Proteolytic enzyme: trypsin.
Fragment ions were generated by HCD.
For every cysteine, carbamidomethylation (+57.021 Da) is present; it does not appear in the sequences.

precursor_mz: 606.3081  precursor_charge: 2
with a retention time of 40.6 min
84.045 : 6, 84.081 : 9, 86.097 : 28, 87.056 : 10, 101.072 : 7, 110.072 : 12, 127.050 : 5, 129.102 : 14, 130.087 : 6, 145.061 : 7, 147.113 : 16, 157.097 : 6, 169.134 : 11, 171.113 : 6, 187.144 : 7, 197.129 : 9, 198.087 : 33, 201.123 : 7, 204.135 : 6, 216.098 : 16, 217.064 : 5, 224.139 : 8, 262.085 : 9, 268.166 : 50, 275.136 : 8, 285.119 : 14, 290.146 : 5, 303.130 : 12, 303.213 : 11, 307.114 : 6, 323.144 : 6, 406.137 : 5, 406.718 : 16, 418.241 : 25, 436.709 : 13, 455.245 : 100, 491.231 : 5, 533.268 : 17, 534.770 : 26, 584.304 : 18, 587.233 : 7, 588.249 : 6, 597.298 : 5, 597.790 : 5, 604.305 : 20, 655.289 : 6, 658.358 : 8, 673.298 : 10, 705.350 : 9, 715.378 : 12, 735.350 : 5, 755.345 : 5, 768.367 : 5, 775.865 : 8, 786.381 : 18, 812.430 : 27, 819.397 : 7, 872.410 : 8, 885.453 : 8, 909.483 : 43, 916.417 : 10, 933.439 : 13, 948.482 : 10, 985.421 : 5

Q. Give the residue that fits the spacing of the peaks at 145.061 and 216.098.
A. It works out to 71.037, which fits alanine (A) (residue mass 71.037).

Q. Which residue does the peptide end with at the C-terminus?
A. It is lysine (K).

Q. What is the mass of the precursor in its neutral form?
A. 1210.602 Da, from (m/z − 1.00728) × 2.

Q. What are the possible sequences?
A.
1. [+43.0058]-TASPPGPPPYGK (0.99)

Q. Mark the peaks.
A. y1 147.113; y2 204.135; y6 658.358; y7 715.378; y8 812.430; y8++ 406.718; y9 909.483; y9++ 455.245; b1 145.061; b2 216.098; b3 303.130; y1-H2O 129.102; y1-NH3 130.087; b2-H2O 198.087; b3-H2O 285.119; a3 275.136; precursor-H2O++ 597.298; precursor-NH3++ 597.790; immonium K-NH3 84.081

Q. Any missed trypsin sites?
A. None were missed.

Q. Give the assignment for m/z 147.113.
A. It is y1 at m/z 147.113: the last residue (K), charge 1+.